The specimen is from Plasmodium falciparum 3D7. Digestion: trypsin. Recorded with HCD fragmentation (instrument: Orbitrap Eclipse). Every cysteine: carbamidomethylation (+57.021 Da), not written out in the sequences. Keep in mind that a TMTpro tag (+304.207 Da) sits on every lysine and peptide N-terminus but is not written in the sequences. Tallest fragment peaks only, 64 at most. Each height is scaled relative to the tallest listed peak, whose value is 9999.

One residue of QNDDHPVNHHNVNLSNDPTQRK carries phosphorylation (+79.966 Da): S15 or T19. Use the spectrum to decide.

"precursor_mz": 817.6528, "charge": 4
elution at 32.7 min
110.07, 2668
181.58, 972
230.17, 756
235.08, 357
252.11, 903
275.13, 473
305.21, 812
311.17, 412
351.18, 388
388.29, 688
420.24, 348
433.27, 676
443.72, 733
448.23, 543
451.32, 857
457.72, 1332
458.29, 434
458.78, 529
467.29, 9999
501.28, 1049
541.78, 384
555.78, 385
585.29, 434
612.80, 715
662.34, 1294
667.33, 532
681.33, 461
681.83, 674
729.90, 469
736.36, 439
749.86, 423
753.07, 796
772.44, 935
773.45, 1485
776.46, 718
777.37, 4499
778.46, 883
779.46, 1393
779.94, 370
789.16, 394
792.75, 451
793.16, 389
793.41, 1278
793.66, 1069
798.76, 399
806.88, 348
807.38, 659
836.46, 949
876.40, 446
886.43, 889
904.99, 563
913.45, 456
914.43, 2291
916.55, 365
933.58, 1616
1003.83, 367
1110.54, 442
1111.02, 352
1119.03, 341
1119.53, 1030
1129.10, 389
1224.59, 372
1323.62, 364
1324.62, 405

y5++ at 467.29 and y5+ at 933.58 will fit S15 but will not fit T19. Position of the modification: S15. Written out: QNDDHPVNHHNVNLS(ph)NDPTQRK.

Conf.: very high
Peak annotations: 110.07 = H immonium, 252.11 = int(NH), 275.13 = int(HH), 305.21 = cleaved tag, 311.17 = int(PVN), 351.18 = int(VNH), 433.27 = b1+, 448.23 = int(HPVN), 451.32 = y1+, 457.72 = b5++, 458.29 = y5-H2O++, 458.78 = y5-NH3++, 467.29 = y5++, 555.78 = b7++, 585.29 = int(PVNHH), 612.80 = b8++, 662.34 = b3+, 681.33 = b9++, 681.83 = b9++ M+1, 729.90 = y10-H3PO4++, 749.86 = b10++, 777.37 = b4+, 793.16 = precursor-H3PO4++++, 793.41 = precursor-H3PO4++++ M+1, 793.66 = precursor-H3PO4++++ M+2, 806.88 = b11++, 807.38 = b11++ M+1, 836.46 = y12-H3PO4++, 886.43 = a5+, 904.99 = y13-H3PO4++, 914.43 = b5+, 916.55 = y5-NH3+, 933.58 = y5+, 1119.03 = b17-H3PO4++, 1224.59 = b8+